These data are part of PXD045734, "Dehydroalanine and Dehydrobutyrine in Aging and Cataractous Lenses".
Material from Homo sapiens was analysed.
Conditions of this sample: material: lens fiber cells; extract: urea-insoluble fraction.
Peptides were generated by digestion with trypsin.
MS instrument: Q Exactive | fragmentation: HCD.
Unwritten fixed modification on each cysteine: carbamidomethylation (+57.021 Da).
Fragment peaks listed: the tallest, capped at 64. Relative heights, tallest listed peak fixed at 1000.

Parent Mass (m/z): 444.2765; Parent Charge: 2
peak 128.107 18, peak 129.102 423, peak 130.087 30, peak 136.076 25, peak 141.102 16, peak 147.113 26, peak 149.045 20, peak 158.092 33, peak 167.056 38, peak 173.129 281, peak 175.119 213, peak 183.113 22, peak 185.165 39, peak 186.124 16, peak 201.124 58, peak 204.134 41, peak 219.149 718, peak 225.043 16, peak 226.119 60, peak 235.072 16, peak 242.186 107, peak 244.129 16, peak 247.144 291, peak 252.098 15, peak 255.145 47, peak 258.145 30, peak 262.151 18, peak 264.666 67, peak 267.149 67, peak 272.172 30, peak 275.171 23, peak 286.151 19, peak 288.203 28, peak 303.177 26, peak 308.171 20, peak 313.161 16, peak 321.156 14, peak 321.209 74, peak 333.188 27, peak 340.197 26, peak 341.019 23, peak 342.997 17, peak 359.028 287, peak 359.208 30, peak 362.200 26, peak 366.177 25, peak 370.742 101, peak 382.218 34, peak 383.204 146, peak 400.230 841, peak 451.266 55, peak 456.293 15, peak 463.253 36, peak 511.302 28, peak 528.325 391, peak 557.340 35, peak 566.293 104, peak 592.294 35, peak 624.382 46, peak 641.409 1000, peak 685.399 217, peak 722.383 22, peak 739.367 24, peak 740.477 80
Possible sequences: {"FVLKPQR": "high, 99%"}
Mods: none | Formula: C42H70N12O9 | Mass error: -0.5 ppm | Matched intensity: 64% | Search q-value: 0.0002 | Source protein: Glutathione synthetase (GSS, P48637) | Residues whose order the peaks leave open: none
Identified fragments:
175.119 y1+
303.177 y2+
400.230 y3+
528.325 y4+
264.666 y4++
641.409 y5+
321.209 y5++
740.477 y6+
370.742 y6++
247.144 b2+
158.092 y1-NH3+
286.151 y2-NH3+
382.218 y3-H2O+
383.204 y3-NH3+
511.302 y4-NH3+
624.382 y5-NH3+
219.149 a2+
226.119 int PQ
242.186 int LK